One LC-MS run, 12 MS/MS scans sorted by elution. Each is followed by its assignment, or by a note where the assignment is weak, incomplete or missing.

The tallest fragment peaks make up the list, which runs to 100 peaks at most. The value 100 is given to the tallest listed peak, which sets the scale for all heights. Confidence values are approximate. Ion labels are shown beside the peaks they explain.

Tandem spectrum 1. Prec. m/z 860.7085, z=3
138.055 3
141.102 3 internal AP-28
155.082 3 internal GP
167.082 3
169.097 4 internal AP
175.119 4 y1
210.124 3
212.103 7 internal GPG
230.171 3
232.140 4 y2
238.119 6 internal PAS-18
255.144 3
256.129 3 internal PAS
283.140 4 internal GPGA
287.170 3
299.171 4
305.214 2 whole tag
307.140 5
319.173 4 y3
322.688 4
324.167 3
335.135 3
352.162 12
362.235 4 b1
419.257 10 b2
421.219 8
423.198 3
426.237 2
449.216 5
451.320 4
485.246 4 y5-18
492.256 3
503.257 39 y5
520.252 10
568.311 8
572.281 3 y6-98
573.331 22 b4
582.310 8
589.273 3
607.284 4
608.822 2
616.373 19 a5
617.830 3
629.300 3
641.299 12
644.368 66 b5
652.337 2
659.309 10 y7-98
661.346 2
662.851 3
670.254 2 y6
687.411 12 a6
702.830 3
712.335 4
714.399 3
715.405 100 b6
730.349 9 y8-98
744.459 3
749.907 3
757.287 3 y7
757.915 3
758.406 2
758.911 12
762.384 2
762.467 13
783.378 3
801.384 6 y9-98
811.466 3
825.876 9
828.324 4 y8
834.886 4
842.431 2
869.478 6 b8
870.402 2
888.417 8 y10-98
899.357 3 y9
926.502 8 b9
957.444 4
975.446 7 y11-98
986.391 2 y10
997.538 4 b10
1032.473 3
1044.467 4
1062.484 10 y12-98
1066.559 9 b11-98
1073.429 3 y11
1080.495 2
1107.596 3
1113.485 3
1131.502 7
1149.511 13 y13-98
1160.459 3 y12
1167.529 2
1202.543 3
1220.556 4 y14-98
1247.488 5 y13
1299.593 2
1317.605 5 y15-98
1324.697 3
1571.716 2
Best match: (tmtpro)-GGPGAAPGGAS(ph)PASSSSAASS(ph)PSSGR selected as M+1 (98%)
Molecular formula: C91[13C]7H162N30[15N]2O45P2 | Cleavages seen: 20 of 25 | Protein: Krueppel-like factor 16 (KLF16, Q9BXK1) | Species: Homo sapiens

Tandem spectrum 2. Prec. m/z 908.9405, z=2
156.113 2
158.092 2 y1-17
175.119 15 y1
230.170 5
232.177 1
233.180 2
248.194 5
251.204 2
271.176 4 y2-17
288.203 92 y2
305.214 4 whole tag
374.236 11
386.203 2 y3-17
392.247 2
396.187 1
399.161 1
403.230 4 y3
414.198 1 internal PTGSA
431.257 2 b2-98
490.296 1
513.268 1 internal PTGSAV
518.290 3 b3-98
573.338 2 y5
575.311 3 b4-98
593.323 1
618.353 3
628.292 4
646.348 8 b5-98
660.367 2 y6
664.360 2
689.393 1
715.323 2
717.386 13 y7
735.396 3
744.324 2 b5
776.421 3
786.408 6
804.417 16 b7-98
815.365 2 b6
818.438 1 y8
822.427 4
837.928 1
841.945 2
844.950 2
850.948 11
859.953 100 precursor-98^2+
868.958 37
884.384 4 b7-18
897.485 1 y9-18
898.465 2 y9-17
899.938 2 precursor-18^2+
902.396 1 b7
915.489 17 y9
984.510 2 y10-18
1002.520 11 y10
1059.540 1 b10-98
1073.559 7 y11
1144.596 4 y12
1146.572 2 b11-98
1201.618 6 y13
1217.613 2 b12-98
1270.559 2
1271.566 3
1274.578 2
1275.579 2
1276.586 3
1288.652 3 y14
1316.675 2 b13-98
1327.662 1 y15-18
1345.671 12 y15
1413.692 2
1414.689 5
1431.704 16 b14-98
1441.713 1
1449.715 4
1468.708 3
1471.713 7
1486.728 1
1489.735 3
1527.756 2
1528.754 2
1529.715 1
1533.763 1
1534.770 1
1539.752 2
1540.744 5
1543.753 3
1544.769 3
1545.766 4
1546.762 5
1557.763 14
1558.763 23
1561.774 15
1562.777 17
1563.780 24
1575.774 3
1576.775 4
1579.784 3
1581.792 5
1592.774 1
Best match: (tmtpro)-S(ph)GSGAASPTGSAVDIR (98%)
Molecular formula: C65[13C]7H123N20[15N]2O30P | Precursor mass error: -1.3 ppm | Cleavages seen: 14 of 15 | Protein: Neuroblast differentiation-associated protein AHNAK (AHNAK, Q09666) | Species: Homo sapiens | Cleavage: one end was not made by the enzyme

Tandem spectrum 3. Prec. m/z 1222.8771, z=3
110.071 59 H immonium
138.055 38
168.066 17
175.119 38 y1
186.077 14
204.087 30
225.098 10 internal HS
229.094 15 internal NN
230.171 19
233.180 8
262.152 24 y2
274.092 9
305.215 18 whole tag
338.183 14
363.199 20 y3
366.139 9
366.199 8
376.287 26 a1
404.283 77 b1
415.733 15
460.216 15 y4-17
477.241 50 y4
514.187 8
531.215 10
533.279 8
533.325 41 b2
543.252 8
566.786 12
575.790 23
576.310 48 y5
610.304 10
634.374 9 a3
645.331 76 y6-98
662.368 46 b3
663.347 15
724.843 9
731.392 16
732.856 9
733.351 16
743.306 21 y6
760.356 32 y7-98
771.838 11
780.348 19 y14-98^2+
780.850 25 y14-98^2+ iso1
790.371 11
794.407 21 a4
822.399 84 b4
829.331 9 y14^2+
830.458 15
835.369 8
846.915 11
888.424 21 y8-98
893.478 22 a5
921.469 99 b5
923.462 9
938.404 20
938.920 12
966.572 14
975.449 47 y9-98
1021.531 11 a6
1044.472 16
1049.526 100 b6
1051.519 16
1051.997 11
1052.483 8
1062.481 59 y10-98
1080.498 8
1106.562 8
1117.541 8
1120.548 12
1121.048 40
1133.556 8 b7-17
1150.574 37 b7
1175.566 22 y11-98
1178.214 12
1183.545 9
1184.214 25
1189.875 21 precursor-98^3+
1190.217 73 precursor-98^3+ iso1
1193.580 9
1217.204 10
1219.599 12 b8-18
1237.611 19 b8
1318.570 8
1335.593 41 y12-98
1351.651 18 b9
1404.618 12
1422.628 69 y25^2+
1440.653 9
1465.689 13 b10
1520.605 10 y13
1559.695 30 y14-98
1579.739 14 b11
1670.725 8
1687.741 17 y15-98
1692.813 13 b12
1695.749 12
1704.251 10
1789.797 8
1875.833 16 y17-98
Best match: (tmtpro)-VEEC(cam)VQTSNNNISTQHSC(cam)LSSQDS(ph)VNTSR selected as M+1 (99%)
Molecular formula: C135[13C]7H235N44[15N]2O61PS2 | Cleavages seen: 20 of 28 | Protein: Cordon-bleu protein-like 1 (COBLL1, Q53SF7) | Species: Homo sapiens

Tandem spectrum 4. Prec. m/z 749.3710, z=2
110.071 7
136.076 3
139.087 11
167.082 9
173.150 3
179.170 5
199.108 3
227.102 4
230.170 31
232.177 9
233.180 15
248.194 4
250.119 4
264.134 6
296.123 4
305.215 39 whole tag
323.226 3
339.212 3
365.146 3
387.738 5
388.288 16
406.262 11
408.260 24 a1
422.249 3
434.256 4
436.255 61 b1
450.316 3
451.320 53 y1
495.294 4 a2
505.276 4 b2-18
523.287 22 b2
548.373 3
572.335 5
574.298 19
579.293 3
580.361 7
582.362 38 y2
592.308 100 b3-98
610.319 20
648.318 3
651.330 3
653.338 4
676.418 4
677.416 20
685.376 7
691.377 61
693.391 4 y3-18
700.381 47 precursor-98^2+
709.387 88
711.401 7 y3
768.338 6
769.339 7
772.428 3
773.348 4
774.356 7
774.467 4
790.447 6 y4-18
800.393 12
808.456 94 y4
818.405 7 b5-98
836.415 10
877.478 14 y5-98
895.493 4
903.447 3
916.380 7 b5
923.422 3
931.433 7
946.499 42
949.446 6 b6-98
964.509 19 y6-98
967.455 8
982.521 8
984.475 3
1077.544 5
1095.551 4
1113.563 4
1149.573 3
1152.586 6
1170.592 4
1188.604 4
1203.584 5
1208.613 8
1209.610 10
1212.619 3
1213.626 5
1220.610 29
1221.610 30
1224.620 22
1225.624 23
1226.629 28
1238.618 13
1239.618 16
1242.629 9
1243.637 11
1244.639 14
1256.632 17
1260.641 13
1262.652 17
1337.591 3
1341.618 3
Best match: (tmtpro)-MSS(ph)PEMK(tmtpro) (98%)
Molecular formula: C48[13C]14H107N10[15N]4O21PS2 | Precursor mass error: +0.6 ppm | Cleavages seen: 6 of 6 | Protein: Host cell factor 1 (HCFC1, P51610) | Species: Homo sapiens | Cleavage: one end was not made by the enzyme

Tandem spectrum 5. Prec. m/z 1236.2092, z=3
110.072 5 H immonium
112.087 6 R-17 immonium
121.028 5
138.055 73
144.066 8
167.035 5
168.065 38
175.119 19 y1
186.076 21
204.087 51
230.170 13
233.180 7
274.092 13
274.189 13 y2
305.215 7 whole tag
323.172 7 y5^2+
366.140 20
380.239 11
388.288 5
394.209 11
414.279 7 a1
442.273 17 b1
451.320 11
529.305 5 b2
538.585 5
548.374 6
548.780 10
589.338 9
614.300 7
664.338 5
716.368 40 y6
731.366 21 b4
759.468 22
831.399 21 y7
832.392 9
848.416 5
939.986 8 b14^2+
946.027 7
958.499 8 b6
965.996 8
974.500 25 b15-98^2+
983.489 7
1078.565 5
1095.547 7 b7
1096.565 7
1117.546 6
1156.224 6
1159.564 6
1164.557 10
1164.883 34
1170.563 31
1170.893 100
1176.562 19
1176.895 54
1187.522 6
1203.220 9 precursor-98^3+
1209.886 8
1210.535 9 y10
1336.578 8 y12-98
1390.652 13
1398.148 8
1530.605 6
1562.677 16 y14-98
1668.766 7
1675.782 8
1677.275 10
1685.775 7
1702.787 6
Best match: (tmtpro)-HSSDINHLVTQGRES(ph)PEGS(ph)YTDDANQEVR selected as M+1 (90%)
Molecular formula: C140[13C]7H232N44[15N]2O62P2 | Cleavages seen: 12 of 28 | Protein: Formin-binding protein 1-like (FNBP1L, Q5T0N5) | Species: Homo sapiens

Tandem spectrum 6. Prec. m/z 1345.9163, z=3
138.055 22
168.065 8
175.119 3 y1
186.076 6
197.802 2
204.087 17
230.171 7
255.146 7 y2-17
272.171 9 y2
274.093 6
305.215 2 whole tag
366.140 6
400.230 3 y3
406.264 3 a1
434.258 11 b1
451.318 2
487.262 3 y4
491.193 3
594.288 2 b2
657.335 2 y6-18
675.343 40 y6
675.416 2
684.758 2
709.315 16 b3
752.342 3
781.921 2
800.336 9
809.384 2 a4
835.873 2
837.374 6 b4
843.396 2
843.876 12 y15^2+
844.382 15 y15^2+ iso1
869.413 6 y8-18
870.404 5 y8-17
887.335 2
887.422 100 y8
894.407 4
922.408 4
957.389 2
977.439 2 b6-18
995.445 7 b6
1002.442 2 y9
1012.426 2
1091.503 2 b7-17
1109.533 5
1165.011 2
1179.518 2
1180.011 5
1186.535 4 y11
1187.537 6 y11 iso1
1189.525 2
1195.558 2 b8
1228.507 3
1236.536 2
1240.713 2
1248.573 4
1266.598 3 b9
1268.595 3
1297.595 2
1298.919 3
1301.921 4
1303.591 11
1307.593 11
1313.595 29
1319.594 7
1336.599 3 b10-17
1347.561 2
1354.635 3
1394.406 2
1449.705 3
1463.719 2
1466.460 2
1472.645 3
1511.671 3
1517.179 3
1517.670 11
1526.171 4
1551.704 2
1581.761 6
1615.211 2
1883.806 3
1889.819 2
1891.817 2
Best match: (tmtpro)-EC(cam)DQGTLSASLNPSNSESS(ph)PSRC(cam)PSDPDSTSQPR selected as M+1 (55%); (tmtpro)-EC(cam)DQGTLSASLNPSNS(ph)ESSPSRC(cam)PSDPDSTSQPR selected as M+1 (10%); (tmtpro)-EC(cam)DQGTLSASLNPS(ph)NSESSPSRC(cam)PSDPDSTSQPR selected as M+1 (10%); (tmtpro)-EC(cam)DQGTLSASLNPSNSES(ph)SPSRC(cam)PSDPDSTSQPR selected as M+1 (10%)
Same sequence; the site is what is uncertain.
Protein: Dynamin-binding protein (DNMBP, Q6XZF7) | Species: Homo sapiens

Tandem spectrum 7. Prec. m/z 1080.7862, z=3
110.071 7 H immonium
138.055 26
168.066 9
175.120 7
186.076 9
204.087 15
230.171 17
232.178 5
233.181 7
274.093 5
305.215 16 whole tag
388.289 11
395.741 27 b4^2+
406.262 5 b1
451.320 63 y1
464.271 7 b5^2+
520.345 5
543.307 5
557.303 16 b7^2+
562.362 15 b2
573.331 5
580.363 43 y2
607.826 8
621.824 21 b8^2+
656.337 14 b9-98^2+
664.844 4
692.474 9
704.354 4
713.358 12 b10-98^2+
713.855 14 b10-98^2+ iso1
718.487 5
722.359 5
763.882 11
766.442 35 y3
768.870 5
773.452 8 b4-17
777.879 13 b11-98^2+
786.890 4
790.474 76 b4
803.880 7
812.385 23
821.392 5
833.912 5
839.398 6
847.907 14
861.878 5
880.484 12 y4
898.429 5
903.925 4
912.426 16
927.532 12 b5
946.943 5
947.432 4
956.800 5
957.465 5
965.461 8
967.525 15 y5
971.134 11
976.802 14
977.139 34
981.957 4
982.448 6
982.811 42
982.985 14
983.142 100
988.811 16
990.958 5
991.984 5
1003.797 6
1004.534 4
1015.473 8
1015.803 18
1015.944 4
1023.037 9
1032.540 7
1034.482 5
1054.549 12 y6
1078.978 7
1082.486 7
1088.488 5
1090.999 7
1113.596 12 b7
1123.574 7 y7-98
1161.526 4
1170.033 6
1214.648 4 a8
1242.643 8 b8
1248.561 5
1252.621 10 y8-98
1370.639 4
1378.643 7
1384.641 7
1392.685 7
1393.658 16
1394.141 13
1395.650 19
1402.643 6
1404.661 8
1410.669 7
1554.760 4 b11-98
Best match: (tmtpro)-TRLDHGEES(ph)NES(ph)AES(ph)SSNWEK(tmtpro) (75%); (tmtpro)-TRLDHGEES(ph)NES(ph)AESS(ph)SNWEK(tmtpro) (10%); (tmtpro)-TRLDHGEES(ph)NESAES(ph)S(ph)SNWEK(tmtpro) (5%)
Same sequence; the site is what is uncertain.
Protein: SWI/SNF-related matrix-associated actin-dependent regulator of chromatin subfamily A containing DEAD/H box 1 (SMARCAD1, Q9H4L7) | Species: Homo sapiens

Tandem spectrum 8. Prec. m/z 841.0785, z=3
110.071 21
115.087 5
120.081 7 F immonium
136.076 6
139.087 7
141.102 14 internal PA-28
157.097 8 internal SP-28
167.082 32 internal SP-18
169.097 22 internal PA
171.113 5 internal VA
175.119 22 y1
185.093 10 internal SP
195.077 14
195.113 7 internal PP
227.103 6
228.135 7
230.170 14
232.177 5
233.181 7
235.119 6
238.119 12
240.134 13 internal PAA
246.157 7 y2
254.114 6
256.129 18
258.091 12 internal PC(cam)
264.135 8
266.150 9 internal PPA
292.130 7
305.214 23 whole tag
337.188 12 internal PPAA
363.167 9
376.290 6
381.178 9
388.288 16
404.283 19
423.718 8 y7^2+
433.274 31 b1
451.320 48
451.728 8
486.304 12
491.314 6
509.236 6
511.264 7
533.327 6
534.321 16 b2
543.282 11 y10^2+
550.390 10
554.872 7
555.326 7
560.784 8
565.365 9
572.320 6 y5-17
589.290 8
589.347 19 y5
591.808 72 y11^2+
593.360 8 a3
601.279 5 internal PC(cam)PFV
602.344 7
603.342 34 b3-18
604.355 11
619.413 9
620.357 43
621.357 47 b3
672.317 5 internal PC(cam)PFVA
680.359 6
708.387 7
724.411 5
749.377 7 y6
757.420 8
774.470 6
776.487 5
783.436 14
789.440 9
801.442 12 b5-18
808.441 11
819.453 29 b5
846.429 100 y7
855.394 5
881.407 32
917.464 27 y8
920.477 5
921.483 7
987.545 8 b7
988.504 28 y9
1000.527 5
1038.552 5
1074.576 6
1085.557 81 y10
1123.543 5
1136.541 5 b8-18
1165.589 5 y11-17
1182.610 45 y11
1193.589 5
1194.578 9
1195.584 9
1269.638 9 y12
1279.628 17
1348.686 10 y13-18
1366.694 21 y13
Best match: (tmtpro)-QTSPTPAS(ph)PSPPAAPC(cam)PFVAR selected as M+1 (95%)
Molecular formula: C102[13C]7H172N27[15N]2O35PS | Cleavages seen: 16 of 20 | Protein: Transmembrane protein 131 (TMEM131, Q92545) | Species: Homo sapiens

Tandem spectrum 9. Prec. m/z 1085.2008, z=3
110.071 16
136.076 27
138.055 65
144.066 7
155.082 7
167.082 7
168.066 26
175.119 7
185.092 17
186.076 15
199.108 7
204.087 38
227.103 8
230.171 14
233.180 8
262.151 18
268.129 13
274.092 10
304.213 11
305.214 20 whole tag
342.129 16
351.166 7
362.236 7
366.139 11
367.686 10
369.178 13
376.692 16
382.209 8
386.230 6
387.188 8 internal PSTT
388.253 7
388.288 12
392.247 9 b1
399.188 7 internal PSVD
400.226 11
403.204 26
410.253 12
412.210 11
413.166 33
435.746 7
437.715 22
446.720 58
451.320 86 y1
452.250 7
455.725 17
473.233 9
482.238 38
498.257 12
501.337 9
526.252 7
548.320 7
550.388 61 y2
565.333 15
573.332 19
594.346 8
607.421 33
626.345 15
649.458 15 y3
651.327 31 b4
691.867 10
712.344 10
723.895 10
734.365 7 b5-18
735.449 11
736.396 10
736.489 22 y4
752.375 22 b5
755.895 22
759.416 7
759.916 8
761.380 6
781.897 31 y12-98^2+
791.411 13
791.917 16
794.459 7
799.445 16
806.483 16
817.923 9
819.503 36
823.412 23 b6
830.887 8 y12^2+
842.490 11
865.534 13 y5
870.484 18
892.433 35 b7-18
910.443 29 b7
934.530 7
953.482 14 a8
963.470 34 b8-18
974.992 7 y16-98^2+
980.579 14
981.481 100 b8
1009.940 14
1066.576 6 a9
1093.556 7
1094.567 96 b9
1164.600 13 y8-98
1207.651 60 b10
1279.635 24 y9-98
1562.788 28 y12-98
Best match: (tmtpro)-SGSDTASAIIPSTTPSVDS(ph)DDESVVK(tmtpro) (98%)
Molecular formula: C121[13C]14H224N29[15N]4O56P | Precursor mass error: +0.7 ppm | Cleavages seen: 14 of 25 | Protein: Rab11 family-interacting protein 1 (RAB11FIP1, Q6WKZ4) | Species: Homo sapiens | Cleavage: one end was not made by the enzyme

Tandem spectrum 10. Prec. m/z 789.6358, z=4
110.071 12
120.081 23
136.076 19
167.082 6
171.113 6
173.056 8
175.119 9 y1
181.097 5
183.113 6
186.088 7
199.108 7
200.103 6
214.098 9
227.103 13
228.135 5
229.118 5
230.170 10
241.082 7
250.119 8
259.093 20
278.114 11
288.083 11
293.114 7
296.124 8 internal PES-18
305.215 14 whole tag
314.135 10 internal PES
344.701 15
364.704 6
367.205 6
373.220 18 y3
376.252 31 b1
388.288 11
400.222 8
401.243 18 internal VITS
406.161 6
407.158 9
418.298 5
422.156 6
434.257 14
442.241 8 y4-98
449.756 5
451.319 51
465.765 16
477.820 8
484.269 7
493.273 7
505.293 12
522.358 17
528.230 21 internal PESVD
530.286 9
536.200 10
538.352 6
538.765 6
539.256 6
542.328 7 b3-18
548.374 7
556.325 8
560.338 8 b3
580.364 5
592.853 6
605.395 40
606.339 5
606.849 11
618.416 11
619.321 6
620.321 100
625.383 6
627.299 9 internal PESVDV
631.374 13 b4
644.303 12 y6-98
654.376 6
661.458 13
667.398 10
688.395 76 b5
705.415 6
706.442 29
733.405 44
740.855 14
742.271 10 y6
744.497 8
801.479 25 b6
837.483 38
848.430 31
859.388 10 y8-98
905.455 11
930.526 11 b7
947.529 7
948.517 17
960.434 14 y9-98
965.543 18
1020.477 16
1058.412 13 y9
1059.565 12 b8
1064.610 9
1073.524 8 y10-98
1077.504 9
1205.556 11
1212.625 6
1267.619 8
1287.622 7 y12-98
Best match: (tmtpro)-APSAGLEEVAQPESVDVITSQSDS(ph)PTR selected as M+1 (95%)
Molecular formula: C123[13C]7H214N33[15N]2O53P | Cleavages seen: 11 of 26 | Protein: Actin remodeling regulator NHS (NHS, Q6T4R5) | Species: Homo sapiens

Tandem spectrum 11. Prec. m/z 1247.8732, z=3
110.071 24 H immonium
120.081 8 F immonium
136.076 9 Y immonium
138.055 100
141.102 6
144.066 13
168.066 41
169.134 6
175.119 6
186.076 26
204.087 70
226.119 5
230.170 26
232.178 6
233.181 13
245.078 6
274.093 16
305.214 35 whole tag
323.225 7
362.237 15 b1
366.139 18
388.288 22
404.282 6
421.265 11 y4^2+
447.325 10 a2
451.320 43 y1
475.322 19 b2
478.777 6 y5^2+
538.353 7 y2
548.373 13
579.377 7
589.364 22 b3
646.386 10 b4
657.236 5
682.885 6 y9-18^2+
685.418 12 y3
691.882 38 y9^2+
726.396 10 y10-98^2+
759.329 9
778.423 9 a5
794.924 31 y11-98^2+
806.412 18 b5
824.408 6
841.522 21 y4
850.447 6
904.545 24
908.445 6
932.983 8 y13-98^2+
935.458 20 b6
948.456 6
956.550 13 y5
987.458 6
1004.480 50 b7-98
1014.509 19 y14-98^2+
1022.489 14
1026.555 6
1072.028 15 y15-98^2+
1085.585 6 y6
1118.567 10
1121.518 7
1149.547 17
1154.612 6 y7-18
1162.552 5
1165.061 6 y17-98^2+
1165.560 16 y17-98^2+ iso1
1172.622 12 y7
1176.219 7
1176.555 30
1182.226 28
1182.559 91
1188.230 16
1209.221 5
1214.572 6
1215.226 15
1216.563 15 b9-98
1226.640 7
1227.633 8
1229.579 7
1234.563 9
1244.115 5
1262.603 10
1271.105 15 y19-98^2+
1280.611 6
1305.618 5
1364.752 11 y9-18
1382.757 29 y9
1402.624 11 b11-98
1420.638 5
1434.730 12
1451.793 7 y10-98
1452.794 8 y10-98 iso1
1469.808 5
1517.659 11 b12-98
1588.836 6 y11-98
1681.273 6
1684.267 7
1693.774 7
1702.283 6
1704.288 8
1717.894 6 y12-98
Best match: (tmtpro)-GLNGC(cam)ES(ph)PDADDYFEHS(ph)PLSEDRFSK(tmtpro) selected as M+1 (99%)
Molecular formula: C142[13C]14H234N36[15N]4O60P2S | Cleavages seen: 14 of 25 | Protein: Isoform MEFA of Myocyte-specific enhancer factor 2A (MEF2A, Q02078-2) | Species: Homo sapiens

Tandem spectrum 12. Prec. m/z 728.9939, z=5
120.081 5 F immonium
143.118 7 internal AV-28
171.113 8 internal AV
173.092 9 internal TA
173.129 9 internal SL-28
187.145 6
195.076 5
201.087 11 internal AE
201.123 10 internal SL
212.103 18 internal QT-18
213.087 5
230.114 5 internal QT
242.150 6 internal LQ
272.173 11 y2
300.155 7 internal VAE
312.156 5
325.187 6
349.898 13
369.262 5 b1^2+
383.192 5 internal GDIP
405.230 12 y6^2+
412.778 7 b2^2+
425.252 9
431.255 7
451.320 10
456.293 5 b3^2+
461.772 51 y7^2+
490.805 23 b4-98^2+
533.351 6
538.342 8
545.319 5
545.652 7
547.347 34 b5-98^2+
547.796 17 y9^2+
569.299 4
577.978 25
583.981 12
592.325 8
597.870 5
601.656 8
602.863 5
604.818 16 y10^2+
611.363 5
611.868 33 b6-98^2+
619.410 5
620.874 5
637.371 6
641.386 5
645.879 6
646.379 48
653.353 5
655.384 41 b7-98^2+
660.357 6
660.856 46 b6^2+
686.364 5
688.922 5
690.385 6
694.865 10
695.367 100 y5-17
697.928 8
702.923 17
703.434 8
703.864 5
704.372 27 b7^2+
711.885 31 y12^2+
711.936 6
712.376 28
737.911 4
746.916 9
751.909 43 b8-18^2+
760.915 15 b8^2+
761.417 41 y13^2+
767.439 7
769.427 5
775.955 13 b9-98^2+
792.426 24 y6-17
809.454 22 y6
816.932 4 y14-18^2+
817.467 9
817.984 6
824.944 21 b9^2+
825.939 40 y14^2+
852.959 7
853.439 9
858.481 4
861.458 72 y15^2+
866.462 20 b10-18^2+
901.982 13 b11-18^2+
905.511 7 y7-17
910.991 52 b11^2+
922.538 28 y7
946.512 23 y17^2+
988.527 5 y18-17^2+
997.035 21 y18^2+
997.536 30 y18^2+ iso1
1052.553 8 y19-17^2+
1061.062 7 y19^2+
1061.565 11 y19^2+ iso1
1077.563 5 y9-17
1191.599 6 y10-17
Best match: (tmtpro)-K(tmtpro)SSS(ph)LESLQTAVAEVTLNGDIPFHRPR (75%); (tmtpro)-K(tmtpro)SS(ph)SLESLQTAVAEVTLNGDIPFHRPR (20%); (tmtpro)-K(tmtpro)S(ph)SSLESLQTAVAEVTLNGDIPFHRPR (5%)
Same sequence; the site is what is uncertain.
Protein: Partitioning defective 3 homolog (PARD3, Q8TEW0) | Species: Homo sapiens

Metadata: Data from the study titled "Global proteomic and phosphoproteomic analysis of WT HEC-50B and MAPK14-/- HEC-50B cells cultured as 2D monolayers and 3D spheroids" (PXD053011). Origin (species): Homo sapiens. Sample details: strain: HEC-50B; material: cells; time: 12 days culture; extract: phosphopeptides (Fe-NTA enrichment); mixed conditions: wild type and MAPK14 knockout, 2D monolayer and 3D spheroid; fraction: 4. Digestion of the proteins employed trypsin. Instrument: Orbitrap Exploris 480 (fragmentation by HCD).